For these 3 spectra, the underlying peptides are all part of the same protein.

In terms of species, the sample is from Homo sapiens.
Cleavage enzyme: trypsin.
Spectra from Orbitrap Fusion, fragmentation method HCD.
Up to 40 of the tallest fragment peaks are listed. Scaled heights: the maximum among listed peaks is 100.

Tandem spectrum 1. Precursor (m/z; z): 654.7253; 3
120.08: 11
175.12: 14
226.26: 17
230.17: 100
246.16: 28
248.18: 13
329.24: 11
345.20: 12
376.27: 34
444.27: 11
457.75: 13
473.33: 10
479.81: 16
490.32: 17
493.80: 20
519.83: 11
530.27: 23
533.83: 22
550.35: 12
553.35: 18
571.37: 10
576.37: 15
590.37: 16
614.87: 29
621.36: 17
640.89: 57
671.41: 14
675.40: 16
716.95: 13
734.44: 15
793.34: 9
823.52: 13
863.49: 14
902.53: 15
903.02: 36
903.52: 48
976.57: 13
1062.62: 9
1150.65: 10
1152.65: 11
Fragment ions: tag ion 230.17, y1 376.27, b4^2+ 444.27, y2 490.32, b5^2+ 493.80, b3 530.27, b6^2+ 550.35, b7^2+ 614.87, y3 621.36, b8^2+ 671.41, y8^2+ 716.95, y4 734.44, y5 863.49, y6 976.57
Peptide matches:
#1 [TMT6plex]-NADK[TMT6plex]VLELMNK[TMT6plex] (0.99)

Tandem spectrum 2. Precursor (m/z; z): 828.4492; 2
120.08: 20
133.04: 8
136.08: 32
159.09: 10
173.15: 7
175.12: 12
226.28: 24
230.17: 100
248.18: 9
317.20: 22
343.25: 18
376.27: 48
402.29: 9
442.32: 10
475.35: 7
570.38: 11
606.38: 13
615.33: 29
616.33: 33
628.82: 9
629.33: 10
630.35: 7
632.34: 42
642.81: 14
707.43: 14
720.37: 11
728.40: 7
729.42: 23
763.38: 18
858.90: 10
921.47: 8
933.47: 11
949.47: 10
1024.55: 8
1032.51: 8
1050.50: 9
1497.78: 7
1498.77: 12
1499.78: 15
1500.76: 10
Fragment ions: immonium W 159.09, tag ion 230.17, b1 317.20, y1 376.27, a2 402.29, y2 475.35, y3 606.38, b4 632.34, y4 707.43, b5 763.38, a6 921.47, b6 949.47, y6 1024.55, b7 1050.50
Peptide matches:
#1 [TMT6plex]-SISDMWTMVK[TMT6plex] (0.99)

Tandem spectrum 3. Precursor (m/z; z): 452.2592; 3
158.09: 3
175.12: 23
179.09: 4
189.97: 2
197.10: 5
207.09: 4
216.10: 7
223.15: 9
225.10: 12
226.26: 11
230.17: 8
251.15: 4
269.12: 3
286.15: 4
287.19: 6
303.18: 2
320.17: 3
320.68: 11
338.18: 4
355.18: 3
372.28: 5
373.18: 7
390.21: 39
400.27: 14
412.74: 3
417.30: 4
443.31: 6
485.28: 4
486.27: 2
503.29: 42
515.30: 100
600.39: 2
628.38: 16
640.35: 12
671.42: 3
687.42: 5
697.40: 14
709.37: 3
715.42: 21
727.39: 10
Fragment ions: y1-NH3 158.09, y1 175.12, internal SH-CO 197.10, internal SH-H2O 207.09, internal SQ 216.10, internal HI-CO 223.15, internal SH 225.10, tag ion 230.17, internal HI 251.15, y2-NH3 286.15, b1 287.19, y2 303.18, internal ISH-H2O 320.17, y5^2+ 320.68, internal ISH 338.18, a2 372.28, y3-NH3 373.18, y3 390.21, b2 400.27, y4-H2O 485.28, y4-NH3 486.27, y4 503.29, b3 515.30, a4 600.39, b4 628.38, y5 640.35, a5 687.42, b5-H2O 697.40, y6-H2O 709.37, b5 715.42, y6 727.39
Peptide matches:
#1 [TMT6plex]-GLDISHISQR (0.99)

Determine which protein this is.
Nuclear pore complex protein Nup93 (NUP93, Q8N1F7).

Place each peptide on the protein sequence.
GLDISHISQR (68-77), SISDMWTMVK (219-228), NADKVLELMNK (634-644).

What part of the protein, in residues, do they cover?
The peptides include 31 of the 819 residues of the protein (4%).